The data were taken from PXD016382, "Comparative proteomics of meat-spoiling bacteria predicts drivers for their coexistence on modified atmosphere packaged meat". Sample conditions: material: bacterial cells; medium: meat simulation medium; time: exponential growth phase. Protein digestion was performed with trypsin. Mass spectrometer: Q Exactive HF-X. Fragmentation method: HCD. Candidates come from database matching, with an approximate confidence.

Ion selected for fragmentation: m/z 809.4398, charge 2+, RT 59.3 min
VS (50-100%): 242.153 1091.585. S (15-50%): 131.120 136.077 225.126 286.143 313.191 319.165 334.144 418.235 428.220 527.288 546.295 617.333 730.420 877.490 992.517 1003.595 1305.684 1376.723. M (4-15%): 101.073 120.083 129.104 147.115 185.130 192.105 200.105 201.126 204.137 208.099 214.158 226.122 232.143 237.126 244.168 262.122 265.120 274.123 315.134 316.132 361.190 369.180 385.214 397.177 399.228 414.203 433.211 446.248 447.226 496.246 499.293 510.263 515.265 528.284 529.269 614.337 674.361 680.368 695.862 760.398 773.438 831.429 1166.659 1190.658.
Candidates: {"LQADVVDFLAQVN[Deamidated]GK": 0.99}
Mods: deamidation on N13
Elemental formula: C72H116N18O24
Backbone bonds with an ion: 13 of 14
Observed mass: 1616.865 Da
Order not shown by the fragments: L1-Q2
Peaks accounted for: 147.115 [y1]; 204.137 [y2]; 319.165 [y3]; 418.235 [y4]; 546.295 [y5]; 617.333 [y6]; 730.420 [y7]; 877.490 [y8]; 992.517 [y9]; 1091.585 [y10]; 1190.658 [y11]; 1305.684 [y12]; 1376.723 [y13]; 242.153 [b2]; 313.191 [b3]; 428.220 [b4]; 527.288 [b5]; 129.104 [y1-18]; 529.269 [y5-17]; 225.126 [b2-17]; 510.263 [b5-17]; 214.158 [a2]; 499.293 [a5]; 185.130 [int LA]; 200.105 [int QA]; 286.143 [int ADV]; 315.134 [int QAD]; 385.214 [int ADVV]; 414.203 [int QADV]; 447.226 [int DFLA]; 101.073 [imm Q]; 120.083 [imm F]